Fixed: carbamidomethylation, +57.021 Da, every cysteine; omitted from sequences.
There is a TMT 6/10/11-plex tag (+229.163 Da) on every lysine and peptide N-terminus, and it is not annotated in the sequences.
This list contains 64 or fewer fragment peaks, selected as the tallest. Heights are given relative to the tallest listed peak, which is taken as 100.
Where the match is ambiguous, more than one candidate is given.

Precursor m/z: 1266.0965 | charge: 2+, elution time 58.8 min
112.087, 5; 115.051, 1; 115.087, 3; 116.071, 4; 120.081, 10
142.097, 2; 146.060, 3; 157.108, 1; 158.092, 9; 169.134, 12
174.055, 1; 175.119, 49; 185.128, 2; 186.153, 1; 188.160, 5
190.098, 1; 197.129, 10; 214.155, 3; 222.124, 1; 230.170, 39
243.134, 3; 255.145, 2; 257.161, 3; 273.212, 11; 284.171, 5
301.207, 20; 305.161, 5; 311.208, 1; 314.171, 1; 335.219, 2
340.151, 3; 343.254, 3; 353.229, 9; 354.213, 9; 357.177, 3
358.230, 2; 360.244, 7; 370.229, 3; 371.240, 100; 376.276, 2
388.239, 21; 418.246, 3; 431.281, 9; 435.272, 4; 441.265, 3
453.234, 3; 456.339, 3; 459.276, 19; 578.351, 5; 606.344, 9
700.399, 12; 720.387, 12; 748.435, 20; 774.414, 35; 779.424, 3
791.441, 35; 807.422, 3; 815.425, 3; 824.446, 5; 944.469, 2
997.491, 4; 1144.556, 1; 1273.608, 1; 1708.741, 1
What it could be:
1. ASAFNSW(kyn)FENAEEDLTDPVR | 0.90
Modified residues: oxidation to kynurenine on W7; Theoretical neutral mass: 2530.1815 Da; Precursor error: -1.2 ppm; Explained intensity: 70%; Cleavages seen: 14 of 19; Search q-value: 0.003; Organism: Mus musculus; Residues whose order the peaks leave open: N10-E12, L15-D17, P18-V19
Peak annotations:
112.087 → Imm-R-17
120.081 → Imm-F
157.108 → y1-18
158.092 → y1-17
169.134 → int PV-28
175.119 → y1
197.129 → int PV
230.170 → tag ion
257.161 → y2-17
273.212 → a1
301.207 → b1
353.229 → y3-18
354.213 → y3-17
360.244 → a2
370.229 → b2-18
371.240 → y3
388.239 → b2
431.281 → a3
441.265 → b3-18
459.276 → b3
578.351 → a4
606.344 → b4
700.399 → y6
720.387 → b5
779.424 → a6
807.422 → b6
815.425 → y7
944.469 → y8
997.491 → b7
1144.556 → b8
1273.608 → b9

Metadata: Sample organism: Mus musculus. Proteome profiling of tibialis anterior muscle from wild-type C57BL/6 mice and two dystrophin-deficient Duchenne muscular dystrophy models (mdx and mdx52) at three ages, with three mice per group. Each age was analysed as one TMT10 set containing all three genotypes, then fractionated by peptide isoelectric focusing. Sample conditions: strain: C57BL/6 background; material: tibialis anterior muscle; health: mixed: healthy and Duchenne muscular dystrophy models; multiplexed genotypes: wild type, mdx, mdx52 (3 mice each); fraction: IEF fraction 09. The peptides come from proteins digested with trypsin. Data were collected with HCD fragmentation on Q Exactive.